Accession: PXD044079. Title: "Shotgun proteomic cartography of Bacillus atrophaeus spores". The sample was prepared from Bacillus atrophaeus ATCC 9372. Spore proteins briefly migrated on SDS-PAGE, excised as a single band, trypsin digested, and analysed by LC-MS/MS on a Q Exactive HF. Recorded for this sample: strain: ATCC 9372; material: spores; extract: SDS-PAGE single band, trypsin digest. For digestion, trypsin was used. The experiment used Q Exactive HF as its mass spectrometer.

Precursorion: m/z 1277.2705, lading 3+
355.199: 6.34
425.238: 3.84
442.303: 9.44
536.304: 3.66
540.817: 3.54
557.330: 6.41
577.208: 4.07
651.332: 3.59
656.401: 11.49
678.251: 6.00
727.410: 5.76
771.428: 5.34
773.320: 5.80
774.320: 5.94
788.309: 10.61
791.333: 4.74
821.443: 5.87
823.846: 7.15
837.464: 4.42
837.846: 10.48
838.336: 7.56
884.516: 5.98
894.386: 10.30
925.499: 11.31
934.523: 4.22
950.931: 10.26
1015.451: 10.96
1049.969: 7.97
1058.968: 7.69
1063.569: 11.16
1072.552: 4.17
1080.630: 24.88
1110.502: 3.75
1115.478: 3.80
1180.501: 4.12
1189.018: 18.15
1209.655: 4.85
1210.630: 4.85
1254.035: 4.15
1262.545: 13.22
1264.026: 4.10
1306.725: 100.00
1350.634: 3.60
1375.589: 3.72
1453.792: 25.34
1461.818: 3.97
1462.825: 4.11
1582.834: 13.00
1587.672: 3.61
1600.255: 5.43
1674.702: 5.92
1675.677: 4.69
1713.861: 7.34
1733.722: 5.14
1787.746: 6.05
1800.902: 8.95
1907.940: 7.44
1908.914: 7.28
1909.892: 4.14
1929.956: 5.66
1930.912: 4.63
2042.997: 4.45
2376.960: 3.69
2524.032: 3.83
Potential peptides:
1) DTSTGDTLC(+57.02)DEKDHVILESMEFPEPVIDVAIEPK [99%]
PTMs: carbamidomethylation on C9
Chemical formula: C165H261N39O61S2
Calculated monoisotopic mass: 3828.7962 Da
Intensity explained: 73%
Measured neutral mass: 3828.790 Da
Residues the ladder does not order: D1-D6, C9-H14, P25-V26, A30-K34
Peaks accounted for:
355.199: 6.34 y3-H2O
425.238: 3.84 int(PVID)
442.303: 9.44 unknown
536.304: 3.66 int(PEPVI)
540.817: 3.54 y10²⁺
557.330: 6.41 y5
577.208: 4.07 b6
651.332: 3.59 int(PEPVID)
656.401: 11.49 y6
678.251: 6.00 b7
727.410: 5.76 y13²⁺
771.428: 5.34 y7
773.320: 5.80 b8-H2O
774.320: 5.94 unknown
788.309: 10.61 b14²⁺
791.333: 4.74 b8
821.443: 5.87 unknown
823.846: 7.15 unknown
837.464: 4.42 unknown
837.846: 10.48 b15²⁺
838.336: 7.56 unknown
884.516: 5.98 y8
894.386: 10.30 b16²⁺
925.499: 11.31 unknown
934.523: 4.22 unknown
950.931: 10.26 b17²⁺
1015.451: 10.96 b18²⁺
1049.969: 7.97 b19-H2O²⁺
1058.968: 7.69 b19²⁺
1063.569: 11.16 unknown
1072.552: 4.17 unknown
1080.630: 24.88 y10
1110.502: 3.75 unknown
1115.478: 3.80 b20-H2O²⁺
1180.501: 4.12 b21-NH3²⁺
1189.018: 18.15 b21²⁺
1209.655: 4.85 y11
1210.630: 4.85 unknown
1254.035: 4.15 b22-NH3²⁺
1262.545: 13.22 b22²⁺
1264.026: 4.10 unknown
1306.725: 100.00 y12
1350.634: 3.60 unknown
1375.589: 3.72 b24²⁺
1453.792: 25.34 y13
1461.818: 3.97 unknown
1462.825: 4.11 unknown
1582.834: 13.00 y14
1587.672: 3.61 unknown
1600.255: 5.43 unknown
1674.702: 5.92 b15
1675.677: 4.69 unknown
1713.861: 7.34 y15
1733.722: 5.14 unknown
1787.746: 6.05 b16
1800.902: 8.95 y16
1907.940: 7.44 unknown
1908.914: 7.28 unknown
1909.892: 4.14 unknown
1929.956: 5.66 y17
1930.912: 4.63 unknown
2042.997: 4.45 y18
2376.960: 3.69 unknown
2524.032: 3.83 unknown